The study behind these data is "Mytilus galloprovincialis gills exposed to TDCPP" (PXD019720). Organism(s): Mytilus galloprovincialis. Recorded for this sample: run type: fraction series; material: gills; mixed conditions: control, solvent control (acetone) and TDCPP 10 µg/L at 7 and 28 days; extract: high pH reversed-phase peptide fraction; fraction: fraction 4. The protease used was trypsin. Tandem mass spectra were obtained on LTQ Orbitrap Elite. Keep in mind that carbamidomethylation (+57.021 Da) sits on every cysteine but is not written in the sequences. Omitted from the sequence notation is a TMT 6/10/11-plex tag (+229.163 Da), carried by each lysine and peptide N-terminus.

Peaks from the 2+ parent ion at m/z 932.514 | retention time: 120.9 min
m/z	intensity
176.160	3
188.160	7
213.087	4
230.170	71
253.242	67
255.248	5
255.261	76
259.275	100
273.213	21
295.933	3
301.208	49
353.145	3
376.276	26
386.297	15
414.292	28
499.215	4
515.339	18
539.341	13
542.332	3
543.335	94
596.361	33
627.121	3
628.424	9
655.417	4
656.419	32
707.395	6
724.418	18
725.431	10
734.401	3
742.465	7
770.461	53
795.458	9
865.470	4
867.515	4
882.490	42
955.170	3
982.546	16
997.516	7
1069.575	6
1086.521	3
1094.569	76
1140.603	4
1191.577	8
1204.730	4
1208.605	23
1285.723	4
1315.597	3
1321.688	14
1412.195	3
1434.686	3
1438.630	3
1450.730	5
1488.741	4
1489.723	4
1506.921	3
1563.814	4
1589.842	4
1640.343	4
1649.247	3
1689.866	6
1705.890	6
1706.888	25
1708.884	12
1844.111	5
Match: AIELNPDSAQGYK
How sure: 99%
PTMs: only the fixed ones
Elemental formula: C77[13C]8H136N18[15N]2O26
Intensity explained: 65%
Bond coverage: 12 of 12
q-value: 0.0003
Source protein: Suppressor of tumorigenicity protein 13 (MGAL_10B089954, A0A8B6DGK3)
Location: 175-187
Residues whose order the peaks leave open: none
What each peak is: 543.335 (b3) | 1094.569 (y8) | 230.170 (intact tag) | 770.461 (b5) | 301.208 (b1) | 882.490 (y6) | 596.361 (y3) | 656.419 (b4) | 414.292 (b2) | 376.276 (y1) | 1208.605 (y9) | 273.213 (a1) | 515.339 (a3) | 724.418 (y4) | 982.546 (b7) | 386.297 (a2) | 1321.688 (y10) | 539.341 (y2) | 795.458 (y5) | 628.424 (a4) | 1191.577 (y9-17) | 742.465 (a5) | 997.516 (y7) | 1069.575 (b8) | 707.395 (y4-17) | 1450.730 (y11) | 213.087 (int. PD) | 1140.603 (b9) | 867.515 (b6) | 499.215 (int. PDSAQ) | 1488.741 (b12) | 865.470 (y6-17) | 1563.814 (y12)